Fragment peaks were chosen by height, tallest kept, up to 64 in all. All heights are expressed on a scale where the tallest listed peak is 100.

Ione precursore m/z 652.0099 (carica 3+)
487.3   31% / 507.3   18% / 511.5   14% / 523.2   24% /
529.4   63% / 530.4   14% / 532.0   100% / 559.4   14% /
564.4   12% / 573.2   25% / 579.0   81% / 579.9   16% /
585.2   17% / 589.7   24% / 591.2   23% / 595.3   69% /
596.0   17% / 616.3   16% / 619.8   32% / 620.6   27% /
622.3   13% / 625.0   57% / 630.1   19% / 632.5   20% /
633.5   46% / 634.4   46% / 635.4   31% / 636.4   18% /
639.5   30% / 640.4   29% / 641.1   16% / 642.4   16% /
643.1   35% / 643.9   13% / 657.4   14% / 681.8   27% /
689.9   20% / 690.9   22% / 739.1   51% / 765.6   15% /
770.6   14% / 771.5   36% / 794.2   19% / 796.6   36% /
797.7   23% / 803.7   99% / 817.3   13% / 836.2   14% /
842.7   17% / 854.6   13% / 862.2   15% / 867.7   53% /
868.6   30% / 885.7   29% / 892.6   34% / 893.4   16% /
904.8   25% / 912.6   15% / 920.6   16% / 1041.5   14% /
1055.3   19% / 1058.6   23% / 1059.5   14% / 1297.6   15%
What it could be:
  GYKEDLADYEIKPTALK (0.99)
PTMs: none | Precursor mass error: -0.8 ppm | Intensity explained: 37% | Measured neutral mass: 1953.008 Da | Order not fixed by the main ion series: G1-Y2, P13-L16
Annotated peaks:
y5 529.4
y5 13C 530.4
y9++ 532.0
y15+++ 579.0
y10++ 589.7
y11++ 625.0
y6 657.4
y12++ 681.8
y13++ 739.1
y7 770.6
y14++ 803.7
y15++ 867.7
b16++ 904.8
b9 1055.3
b11 1297.6

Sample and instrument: The study covers Bathymodiolus thermophilus and Bathymodiolus azoricus. Recorded for this sample: material: gill tissue. The peptides come from proteins digested with trypsin. Fragment tolerance: 0.5 m/z.